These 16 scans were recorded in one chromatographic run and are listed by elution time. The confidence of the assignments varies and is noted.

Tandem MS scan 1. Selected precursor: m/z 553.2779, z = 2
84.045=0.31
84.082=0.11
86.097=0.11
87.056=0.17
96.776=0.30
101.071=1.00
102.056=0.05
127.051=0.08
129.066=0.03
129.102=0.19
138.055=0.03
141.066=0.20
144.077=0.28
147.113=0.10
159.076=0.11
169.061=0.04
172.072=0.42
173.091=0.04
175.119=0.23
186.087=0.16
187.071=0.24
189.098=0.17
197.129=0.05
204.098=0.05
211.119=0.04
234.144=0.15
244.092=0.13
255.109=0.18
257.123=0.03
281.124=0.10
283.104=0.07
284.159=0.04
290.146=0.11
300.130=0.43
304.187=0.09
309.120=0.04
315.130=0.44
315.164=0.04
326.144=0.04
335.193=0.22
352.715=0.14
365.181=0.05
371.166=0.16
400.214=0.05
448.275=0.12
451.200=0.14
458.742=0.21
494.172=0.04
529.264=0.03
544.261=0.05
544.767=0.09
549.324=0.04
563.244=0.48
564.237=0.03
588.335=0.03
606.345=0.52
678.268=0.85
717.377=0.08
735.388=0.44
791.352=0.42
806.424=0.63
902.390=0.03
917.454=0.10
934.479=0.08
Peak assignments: 147.11 (y1); 234.14 (y2); 335.19 (y3); 448.28 (y4); 549.32 (y5); 606.35 (y6); 735.39 (y7); 806.42 (y8); 934.48 (y9); 172.07 (b2); 300.13 (b3); 371.17 (b4); 129.10 (y1-H2O); 588.34 (y6-H2O); 717.38 (y7-H2O); 917.45 (y9-NH3); 458.74 (y9-H2O(2+)); 283.10 (b3-NH3); 87.06 (a1); 144.08 (a2); 544.77 (p-NH3(2+)); 257.12 (internal GQA); 84.05 (imm E-H2O); 84.08 (imm K-NH3); 86.10 (imm L/I); 101.07 (imm Q); 102.06 (imm E)
Best candidate: [Carbamidomethyl]-GGQAEGTLTSK
Assignment confidence: moderate, 70%
Other candidates: another sequence or form [very weak, 30%]

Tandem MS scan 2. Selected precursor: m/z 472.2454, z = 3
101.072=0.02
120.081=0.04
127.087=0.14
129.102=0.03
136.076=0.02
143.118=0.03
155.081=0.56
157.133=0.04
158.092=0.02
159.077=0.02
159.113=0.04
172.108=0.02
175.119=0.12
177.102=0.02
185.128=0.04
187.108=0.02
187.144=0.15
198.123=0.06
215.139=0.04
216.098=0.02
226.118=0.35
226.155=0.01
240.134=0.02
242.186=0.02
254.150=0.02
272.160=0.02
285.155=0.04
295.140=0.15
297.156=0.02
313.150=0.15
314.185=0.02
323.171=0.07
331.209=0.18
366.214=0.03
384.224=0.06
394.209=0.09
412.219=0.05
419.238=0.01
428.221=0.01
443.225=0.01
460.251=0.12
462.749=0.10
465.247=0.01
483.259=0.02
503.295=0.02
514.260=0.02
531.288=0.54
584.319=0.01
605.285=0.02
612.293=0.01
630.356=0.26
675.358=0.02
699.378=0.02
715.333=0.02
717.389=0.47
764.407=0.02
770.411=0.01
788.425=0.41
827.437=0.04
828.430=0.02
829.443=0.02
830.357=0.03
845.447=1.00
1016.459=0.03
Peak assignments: 428.22 (y3); 715.33 (y6); 830.36 (y7); 1016.46 (y9); 215.14 (b2); 129.10 (y1-H2O); 187.14 (a2)
Best candidate: TIALSVDSAESH[Carbamidomethyl]K
Assignment confidence: very weak, 35%
Other candidates: another sequence or form [moderate, 65%]

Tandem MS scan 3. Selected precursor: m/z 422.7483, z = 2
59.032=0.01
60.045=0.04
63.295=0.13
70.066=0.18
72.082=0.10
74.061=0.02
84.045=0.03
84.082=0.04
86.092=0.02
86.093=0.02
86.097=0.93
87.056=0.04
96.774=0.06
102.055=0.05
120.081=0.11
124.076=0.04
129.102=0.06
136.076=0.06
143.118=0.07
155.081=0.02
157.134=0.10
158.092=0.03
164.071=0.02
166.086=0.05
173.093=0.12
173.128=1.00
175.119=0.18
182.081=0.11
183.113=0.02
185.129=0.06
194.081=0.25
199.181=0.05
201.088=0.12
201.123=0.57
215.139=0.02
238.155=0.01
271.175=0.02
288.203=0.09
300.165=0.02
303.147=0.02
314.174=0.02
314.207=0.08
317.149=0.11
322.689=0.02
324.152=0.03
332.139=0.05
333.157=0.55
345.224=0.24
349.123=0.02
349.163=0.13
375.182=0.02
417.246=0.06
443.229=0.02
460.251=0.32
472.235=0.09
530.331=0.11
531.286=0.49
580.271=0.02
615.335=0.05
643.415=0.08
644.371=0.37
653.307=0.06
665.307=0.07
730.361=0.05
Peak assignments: 175.12 (y1); 288.20 (y2); 417.25 (y3); 530.33 (y4); 643.42 (y5); 201.09 (b2); 314.17 (b3); 158.09 (y1-NH3); 271.18 (y2-NH3); 173.09 (a2); 84.05 (imm E-H2O); 86.10 (imm L/I); 102.06 (imm E)
Best candidate: AEIIELR at M+1
Assignment confidence: moderate, 70%
Other candidates: another sequence or form [very weak, 30%]

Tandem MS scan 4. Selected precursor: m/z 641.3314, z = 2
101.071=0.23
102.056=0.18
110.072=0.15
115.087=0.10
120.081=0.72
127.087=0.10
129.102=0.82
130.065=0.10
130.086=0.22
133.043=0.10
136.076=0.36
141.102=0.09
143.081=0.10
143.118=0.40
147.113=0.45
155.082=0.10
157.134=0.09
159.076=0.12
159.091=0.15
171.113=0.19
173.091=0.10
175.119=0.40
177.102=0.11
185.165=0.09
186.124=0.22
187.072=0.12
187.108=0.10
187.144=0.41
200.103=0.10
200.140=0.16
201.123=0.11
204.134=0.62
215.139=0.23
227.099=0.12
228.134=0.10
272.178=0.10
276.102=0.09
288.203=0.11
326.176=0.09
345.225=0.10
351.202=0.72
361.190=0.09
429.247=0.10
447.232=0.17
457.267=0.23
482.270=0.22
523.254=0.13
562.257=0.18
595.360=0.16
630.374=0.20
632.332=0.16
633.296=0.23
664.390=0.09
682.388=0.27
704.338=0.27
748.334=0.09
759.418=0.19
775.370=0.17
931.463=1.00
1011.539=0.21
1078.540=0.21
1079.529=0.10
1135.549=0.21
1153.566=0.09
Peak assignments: 147.11 (y1); 204.13 (y2); 351.20 (y3); 523.25 (y5); 630.37 (b5); 759.42 (b6); 931.46 (b8); 1078.54 (b9); 1135.55 (b10); 129.10 (y1-H2O); 130.09 (y1-NH3); 186.12 (y2-H2O); 187.11 (y2-NH3); 632.33 (p-H2O(2+)); 102.06 (imm E); 120.08 (imm F)
Best candidate: [Carbamidomethyl]-RFLGVEGDFGK
Assignment confidence: weak, 55%
Other candidates: another sequence or form [weak, 45%]

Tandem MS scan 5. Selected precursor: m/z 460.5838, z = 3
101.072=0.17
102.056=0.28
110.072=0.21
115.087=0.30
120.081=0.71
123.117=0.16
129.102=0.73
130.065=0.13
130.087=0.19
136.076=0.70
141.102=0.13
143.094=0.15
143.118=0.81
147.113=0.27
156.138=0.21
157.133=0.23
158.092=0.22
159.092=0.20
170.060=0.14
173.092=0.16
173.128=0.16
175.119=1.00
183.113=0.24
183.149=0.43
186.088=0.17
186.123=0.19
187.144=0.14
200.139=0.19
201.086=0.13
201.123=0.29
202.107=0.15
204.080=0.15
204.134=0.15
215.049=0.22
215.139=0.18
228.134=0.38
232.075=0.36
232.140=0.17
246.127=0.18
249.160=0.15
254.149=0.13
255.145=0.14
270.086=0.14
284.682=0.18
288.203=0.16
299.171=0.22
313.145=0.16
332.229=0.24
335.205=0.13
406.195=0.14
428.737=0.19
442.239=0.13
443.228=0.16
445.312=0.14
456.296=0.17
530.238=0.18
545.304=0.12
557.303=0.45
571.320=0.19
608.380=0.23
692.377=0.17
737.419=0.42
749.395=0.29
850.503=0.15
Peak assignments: 147.11 (y1); 332.23 (y2); 445.31 (y3); 608.38 (y4); 737.42 (y5); 850.50 (y6); 232.08 (b2); 530.24 (b5); 129.10 (y1-H2O); 130.09 (y1-NH3); 204.08 (a2); 102.06 (imm E); 136.08 (imm Y)
Best candidate: AC[Carbamidomethyl]LNAIEYLK[Carbamidomethyl]K
Assignment confidence: moderate, 75%
Other candidates: another sequence or form [very weak, 25%]

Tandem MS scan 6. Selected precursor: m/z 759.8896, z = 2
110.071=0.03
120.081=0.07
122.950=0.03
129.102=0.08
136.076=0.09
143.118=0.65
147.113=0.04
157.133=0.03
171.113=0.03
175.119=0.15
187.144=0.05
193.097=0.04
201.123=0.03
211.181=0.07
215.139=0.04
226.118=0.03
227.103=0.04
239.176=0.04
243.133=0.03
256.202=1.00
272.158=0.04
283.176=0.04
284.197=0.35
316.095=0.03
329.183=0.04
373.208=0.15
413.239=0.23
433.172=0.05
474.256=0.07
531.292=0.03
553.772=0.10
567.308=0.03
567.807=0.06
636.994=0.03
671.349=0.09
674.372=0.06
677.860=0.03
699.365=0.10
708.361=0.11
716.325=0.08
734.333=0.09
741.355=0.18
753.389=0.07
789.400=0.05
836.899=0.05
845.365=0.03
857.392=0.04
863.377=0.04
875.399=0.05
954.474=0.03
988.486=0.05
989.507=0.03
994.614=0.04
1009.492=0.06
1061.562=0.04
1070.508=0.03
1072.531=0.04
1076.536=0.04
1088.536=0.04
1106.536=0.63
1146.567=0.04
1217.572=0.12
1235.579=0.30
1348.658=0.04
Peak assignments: 147.11 (y1); 373.21 (y3); 474.26 (y4); 674.37 (y6); 789.40 (y7); 1009.49 (y9); 1106.54 (y10); 553.77 (y10(2+)); 1235.58 (y11); 1348.66 (y12); 171.11 (b1); 284.20 (b2); 413.24 (b3); 567.31 (b5); 1146.57 (b10); 129.10 (y1-H2O); 1088.54 (y10-H2O); 1217.57 (y11-H2O); 143.12 (a1); 256.20 (a2); 187.14 (internal LT-CO); 201.12 (internal SL); 215.14 (internal LT); 227.10 (internal EP); 243.13 (internal IE); 433.17 (internal PGYD); 136.08 (imm Y)
Best candidate: [Carbamidomethyl]-LIEPGYDSLTPEK
Assignment confidence: strong, 85%
Other candidates: another sequence or form [very weak, 15%]

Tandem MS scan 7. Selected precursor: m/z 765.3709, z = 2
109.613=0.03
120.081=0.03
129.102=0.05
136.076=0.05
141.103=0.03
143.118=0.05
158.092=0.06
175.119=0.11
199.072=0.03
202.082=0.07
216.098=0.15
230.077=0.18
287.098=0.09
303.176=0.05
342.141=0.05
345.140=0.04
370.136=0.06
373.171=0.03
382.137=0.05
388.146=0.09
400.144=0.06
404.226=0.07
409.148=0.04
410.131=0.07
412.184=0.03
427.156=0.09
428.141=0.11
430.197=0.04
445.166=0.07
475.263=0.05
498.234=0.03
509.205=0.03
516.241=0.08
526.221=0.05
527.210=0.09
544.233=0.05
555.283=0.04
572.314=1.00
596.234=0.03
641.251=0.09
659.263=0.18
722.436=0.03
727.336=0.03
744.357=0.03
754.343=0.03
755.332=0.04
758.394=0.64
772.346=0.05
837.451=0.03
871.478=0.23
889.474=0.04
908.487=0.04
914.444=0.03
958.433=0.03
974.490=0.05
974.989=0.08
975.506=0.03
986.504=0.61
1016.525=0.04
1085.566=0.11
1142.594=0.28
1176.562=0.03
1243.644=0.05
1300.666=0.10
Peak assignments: 175.12 (y1); 303.18 (y2); 404.23 (y3); 475.26 (y4); 572.31 (y5); 758.39 (y6); 871.48 (y7); 986.50 (y8); 1085.57 (y9); 1142.59 (y10); 1243.64 (y11); 1300.67 (y12); 230.08 (b2); 287.10 (b3); 388.15 (b4); 445.17 (b5); 544.23 (b6); 659.26 (b7); 772.35 (b8); 958.43 (b9); 158.09 (y1-NH3); 555.28 (y5-NH3); 370.14 (b4-H2O); 427.16 (b5-H2O); 526.22 (b6-H2O); 641.25 (b7-H2O); 754.34 (b8-H2O); 202.08 (a2); 516.24 (a6); 744.36 (a8); 216.10 (internal GTG); 373.17 (internal TGVD)
Best candidate: [Carbamidomethyl]-GDGTGVDIWPATQR
Assignment confidence: weak, 40%
Other candidates: GD[Carbamidomethyl]GTGVDIWPATQR [very weak, 25%]; another sequence or form [very weak, 35%]

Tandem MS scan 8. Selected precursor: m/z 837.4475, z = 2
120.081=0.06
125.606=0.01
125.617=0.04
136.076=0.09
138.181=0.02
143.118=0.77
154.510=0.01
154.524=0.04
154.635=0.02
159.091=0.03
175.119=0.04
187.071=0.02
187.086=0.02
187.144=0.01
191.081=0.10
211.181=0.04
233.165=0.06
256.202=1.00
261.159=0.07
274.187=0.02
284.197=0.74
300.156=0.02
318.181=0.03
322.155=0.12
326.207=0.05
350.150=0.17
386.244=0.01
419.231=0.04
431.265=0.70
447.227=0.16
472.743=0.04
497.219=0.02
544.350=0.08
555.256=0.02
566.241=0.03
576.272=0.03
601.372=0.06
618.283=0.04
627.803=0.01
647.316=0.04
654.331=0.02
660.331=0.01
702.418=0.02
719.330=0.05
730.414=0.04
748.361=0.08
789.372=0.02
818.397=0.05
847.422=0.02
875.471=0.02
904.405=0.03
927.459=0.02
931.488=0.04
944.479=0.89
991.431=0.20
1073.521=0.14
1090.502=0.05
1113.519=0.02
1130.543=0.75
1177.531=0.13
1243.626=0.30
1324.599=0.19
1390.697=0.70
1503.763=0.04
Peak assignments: 175.12 (y1); 447.23 (y4); 576.27 (y5); 647.32 (y6); 748.36 (y7); 847.42 (y8); 944.48 (y9); 472.74 (y9(2+)); 1073.52 (y10); 1130.54 (y11); 1243.63 (y12); 1390.70 (y13); 284.20 (b2); 431.27 (b3); 544.35 (b4); 601.37 (b5); 730.41 (b6); 927.46 (y9-NH3); 1113.52 (y11-NH3); 143.12 (a1); 256.20 (a2); 702.42 (a6); 187.07 (internal GE); 233.17 (internal IF-CO); 261.16 (internal IF); 300.16 (internal LGE); 318.18 (internal FLG); 120.08 (imm F)
Best candidate: [Carbamidomethyl]-IIFLGEPVTAESANR
Assignment confidence: moderate, 70%
Other candidates: another sequence or form [very weak, 30%]

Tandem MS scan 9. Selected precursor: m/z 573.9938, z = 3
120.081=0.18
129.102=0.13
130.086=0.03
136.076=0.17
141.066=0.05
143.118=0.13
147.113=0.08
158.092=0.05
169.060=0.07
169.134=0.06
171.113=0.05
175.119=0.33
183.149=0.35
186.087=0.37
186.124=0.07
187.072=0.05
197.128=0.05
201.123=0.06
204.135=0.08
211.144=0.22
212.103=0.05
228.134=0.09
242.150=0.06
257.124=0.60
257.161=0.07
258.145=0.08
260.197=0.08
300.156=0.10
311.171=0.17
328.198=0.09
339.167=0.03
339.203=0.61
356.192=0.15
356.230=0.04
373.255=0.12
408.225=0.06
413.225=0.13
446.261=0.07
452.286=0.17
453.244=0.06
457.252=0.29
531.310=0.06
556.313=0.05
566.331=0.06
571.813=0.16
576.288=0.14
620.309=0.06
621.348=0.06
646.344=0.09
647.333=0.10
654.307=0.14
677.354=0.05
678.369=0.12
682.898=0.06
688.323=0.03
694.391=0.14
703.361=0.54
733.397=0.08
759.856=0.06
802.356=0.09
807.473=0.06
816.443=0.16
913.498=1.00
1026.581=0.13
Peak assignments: nothing assigned
Best candidate: no peptide assigned

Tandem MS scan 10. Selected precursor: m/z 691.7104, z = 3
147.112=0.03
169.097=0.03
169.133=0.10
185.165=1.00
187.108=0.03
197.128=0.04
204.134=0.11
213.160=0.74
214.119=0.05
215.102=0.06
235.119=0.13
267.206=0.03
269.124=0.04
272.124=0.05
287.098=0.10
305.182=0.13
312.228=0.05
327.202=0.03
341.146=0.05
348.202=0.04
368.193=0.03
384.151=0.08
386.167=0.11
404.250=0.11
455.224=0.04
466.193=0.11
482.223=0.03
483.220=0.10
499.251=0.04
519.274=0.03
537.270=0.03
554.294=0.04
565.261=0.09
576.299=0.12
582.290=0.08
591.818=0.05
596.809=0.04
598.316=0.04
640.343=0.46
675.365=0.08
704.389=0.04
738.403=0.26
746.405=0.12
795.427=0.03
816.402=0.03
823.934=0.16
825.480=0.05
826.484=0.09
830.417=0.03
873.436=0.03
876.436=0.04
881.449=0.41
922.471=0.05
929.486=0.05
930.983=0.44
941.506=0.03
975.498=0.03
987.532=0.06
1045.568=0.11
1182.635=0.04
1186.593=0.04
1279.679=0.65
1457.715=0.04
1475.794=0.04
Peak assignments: 147.11 (y1); 204.13 (y2); 305.18 (y3); 404.25 (y4); 519.27 (y5); 576.30 (y6); 675.37 (y7); 746.41 (y8); 1045.57 (y10); 1182.64 (y11); 591.82 (y11(2+)); 1279.68 (y12); 640.34 (y12(2+)); 1475.79 (y14); 738.40 (y14(2+)); 930.98 (y18(2+)); 987.53 (y19(2+)); 213.16 (b2); 598.32 (b6); 187.11 (y2-NH3); 922.47 (y18-NH3(2+)); 185.17 (a2); 169.13 (internal PV-CO); 197.13 (internal PV); 215.10 (internal DV); 235.12 (internal PH); 272.12 (internal VGD); 348.20 (internal PHL); 386.17 (internal ANGE[Methyl]); 704.39 (internal PHLWAV)
Best candidate: VLANGE[Methyl]PVPHLWAVGDVTGK
Assignment confidence: strong, 85%
Other candidates: another sequence or form [very weak, 15%]

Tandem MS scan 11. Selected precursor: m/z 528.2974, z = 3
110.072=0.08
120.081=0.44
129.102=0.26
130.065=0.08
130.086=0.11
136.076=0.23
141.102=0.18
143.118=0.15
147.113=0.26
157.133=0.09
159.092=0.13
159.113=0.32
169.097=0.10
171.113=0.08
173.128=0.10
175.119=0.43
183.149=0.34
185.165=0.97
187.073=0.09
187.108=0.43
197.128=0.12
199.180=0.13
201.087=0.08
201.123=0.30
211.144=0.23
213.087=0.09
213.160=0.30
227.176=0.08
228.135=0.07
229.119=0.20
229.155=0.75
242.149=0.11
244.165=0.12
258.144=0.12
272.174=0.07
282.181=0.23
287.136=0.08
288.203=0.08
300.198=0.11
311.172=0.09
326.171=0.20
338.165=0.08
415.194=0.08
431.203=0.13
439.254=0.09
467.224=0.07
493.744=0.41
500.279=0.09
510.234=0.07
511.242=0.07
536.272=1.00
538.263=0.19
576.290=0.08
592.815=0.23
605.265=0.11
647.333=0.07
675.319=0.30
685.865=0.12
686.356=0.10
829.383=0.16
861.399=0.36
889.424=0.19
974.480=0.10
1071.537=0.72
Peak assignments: 175.12 (y1); 467.22 (y3); 538.26 (y4); 675.32 (y5); 338.17 (y5(2+)); 861.40 (y6); 431.20 (y6(2+)); 974.48 (y7); 1071.54 (y8); 536.27 (y8(2+)); 592.82 (y9(2+)); 685.87 (y11(2+)); 213.16 (b2); 287.14 (y2-NH3); 282.18 (b3-H2O); 185.17 (a2); 159.11 (internal SV-CO); 169.10 (internal SV-H2O); 173.13 (internal LS-CO); 183.15 (internal LP-CO); 187.11 (internal SV); 201.12 (internal LS); 211.14 (internal LP); 110.07 (imm H); 136.08 (imm Y); 159.09 (imm W)
Best candidate: VLSVLPIWHAYER
Assignment confidence: very strong, 99%

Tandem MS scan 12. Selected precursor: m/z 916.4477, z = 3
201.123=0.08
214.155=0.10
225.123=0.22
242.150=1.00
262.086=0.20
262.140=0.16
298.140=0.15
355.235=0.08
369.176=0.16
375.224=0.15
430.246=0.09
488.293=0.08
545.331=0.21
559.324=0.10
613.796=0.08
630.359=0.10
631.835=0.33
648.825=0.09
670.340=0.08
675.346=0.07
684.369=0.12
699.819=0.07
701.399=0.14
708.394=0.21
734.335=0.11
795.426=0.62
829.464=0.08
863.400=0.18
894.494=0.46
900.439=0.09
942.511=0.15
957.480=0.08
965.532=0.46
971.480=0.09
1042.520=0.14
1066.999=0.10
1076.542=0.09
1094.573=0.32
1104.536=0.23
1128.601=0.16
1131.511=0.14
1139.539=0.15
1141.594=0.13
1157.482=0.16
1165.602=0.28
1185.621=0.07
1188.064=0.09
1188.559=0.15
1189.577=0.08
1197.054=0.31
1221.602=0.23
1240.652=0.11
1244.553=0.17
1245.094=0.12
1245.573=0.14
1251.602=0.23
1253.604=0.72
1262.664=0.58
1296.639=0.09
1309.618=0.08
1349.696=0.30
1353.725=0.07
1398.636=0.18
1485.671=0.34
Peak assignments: 262.14 (y2); 375.22 (y3); 545.33 (y5); 708.39 (y6); 1139.54 (y20(2+)); 1197.05 (y21(2+)); 1253.60 (y22(2+)); 242.15 (b2); 355.24 (b3); 957.48 (b8); 1104.54 (b9); 1251.60 (b10); 1245.09 (y22-NH3(2+)); 225.12 (b2-NH3); 214.16 (a2); 1076.54 (a9); 298.14 (internal PAE); 369.18 (internal PAEA)
Best candidate: IQIDTDRDFFMSPAEAMAYGLIDK
Assignment confidence: strong, 90%

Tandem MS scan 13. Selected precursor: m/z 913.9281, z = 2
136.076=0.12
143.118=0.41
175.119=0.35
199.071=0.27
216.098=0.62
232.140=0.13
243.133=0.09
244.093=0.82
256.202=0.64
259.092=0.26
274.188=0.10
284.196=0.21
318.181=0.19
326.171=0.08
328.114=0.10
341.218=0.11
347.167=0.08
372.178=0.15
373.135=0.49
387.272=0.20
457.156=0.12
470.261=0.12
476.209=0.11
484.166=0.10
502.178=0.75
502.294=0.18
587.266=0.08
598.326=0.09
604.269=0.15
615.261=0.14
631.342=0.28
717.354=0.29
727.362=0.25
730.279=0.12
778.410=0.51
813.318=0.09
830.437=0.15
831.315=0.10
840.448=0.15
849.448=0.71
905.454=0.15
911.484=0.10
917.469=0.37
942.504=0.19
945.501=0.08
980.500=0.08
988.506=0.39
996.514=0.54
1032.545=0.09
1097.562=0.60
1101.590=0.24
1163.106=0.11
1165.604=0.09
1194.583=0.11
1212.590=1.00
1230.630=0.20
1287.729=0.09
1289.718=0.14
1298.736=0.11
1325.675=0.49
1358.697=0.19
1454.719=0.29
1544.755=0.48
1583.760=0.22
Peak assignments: 175.12 (y1); 274.19 (y2); 387.27 (y3); 502.29 (y4); 631.34 (y5); 778.41 (y6); 849.45 (y7); 996.51 (y8); 1097.56 (y9); 1212.59 (y10); 1325.68 (y11); 1454.72 (y12); 1583.76 (y13); 244.09 (b2); 373.14 (b3); 502.18 (b4); 615.26 (b5); 1194.58 (y10-H2O); 484.17 (b4-H2O); 216.10 (a2); 587.27 (a5); 243.13 (internal EL); 259.09 (internal EE); 372.18 (internal EEL)
Best candidate: [Carbamidomethyl]-GEEELDTFAFEDLVR
Assignment confidence: moderate, 70%
Other candidates: GE[Carbamidomethyl]EELDTFAFEDLVR [very weak, 5%]; another sequence or form [very weak, 25%]

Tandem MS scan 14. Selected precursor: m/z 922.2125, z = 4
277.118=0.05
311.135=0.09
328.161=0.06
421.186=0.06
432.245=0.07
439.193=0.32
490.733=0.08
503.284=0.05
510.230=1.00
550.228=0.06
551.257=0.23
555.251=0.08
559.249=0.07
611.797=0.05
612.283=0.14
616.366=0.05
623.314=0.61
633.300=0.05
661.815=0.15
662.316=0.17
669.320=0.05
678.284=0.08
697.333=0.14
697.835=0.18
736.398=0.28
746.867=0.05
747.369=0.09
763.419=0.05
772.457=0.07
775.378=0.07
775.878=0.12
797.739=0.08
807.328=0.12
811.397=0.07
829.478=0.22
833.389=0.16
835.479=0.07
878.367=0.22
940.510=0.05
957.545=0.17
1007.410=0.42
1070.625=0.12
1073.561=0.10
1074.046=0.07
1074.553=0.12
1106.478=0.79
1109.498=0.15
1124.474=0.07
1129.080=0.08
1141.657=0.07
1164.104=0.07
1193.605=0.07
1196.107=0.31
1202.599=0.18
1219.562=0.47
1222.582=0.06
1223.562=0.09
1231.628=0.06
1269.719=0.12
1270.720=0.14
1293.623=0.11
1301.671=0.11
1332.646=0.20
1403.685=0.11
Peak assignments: 1074.05 (y19(2+)); 1196.11 (y21(2+)); 797.74 (y21(3+)); 1231.63 (y22(2+)); 551.26 (b5); 833.39 (b8); 490.73 (b9(2+)); 1109.50 (b10); 555.25 (b10(2+)); 1222.58 (b11); 611.80 (b11(2+)); 1293.62 (b12); 1164.10 (y21-CH4SO(2+)); 1219.56 (b23-H2O(2+)); 559.25 (internal PGQFE); 1074.55 (y19(2+) 13C)
Best candidate: HNEVAPGQFELAPFFEAANVATDHQQLTM[Oxidation]TILK at M+2
Assignment confidence: strong, 90%

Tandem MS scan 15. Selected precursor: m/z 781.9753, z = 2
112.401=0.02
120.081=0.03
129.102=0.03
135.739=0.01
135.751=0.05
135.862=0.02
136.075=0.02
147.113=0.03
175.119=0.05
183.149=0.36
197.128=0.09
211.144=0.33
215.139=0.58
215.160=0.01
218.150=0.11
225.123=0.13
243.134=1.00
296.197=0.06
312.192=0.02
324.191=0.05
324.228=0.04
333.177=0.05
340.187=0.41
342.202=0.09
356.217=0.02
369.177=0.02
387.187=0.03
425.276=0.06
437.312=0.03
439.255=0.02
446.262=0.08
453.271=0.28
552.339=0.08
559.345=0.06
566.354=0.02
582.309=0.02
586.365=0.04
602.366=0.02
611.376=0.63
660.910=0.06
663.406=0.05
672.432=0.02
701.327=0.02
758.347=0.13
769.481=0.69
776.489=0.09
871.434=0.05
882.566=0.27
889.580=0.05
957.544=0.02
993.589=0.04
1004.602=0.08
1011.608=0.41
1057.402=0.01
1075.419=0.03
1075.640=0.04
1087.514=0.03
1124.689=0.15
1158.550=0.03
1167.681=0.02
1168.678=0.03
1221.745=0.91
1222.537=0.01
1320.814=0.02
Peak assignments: nothing assigned
Best candidate: unidentified

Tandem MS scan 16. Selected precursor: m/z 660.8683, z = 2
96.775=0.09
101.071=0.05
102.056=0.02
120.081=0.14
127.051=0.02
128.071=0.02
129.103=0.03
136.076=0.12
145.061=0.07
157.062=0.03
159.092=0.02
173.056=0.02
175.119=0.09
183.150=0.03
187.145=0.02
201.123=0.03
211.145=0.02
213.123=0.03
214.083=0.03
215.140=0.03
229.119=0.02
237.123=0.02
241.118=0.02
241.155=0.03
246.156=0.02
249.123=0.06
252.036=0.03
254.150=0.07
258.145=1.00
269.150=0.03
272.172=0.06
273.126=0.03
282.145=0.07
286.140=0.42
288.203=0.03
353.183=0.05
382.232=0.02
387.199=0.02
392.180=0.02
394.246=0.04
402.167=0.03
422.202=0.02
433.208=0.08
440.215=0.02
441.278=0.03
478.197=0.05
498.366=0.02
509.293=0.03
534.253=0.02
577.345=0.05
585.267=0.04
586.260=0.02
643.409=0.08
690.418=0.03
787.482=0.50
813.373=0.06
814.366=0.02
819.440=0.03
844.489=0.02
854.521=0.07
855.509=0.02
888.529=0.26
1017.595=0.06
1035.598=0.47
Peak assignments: 175.12 (y1); 246.16 (y2); 577.35 (y5); 787.48 (y7); 394.25 (y7(2+)); 888.53 (y8); 1035.60 (y9); 173.06 (b1); 286.14 (b2); 433.21 (b3); 534.25 (b4); 1017.60 (y9-H2O); 509.29 (y9-H2O(2+)); 145.06 (a1); 258.15 (a2); 183.15 (internal PI-CO); 211.15 (internal PI); 249.12 (internal FT); 120.08 (imm F)
Best candidate: [Carbamidomethyl]-DLFTPIFAIAR
Assignment confidence: weak, 60%
Other candidates: D[Carbamidomethyl]LFTPIFAIAR [very weak, 25%]; another sequence or form [very weak, 15%]

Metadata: Proteins were cut into peptides with trypsin. The peptide ions were fragmented by HCD; the mass spectrometer was Q Exactive.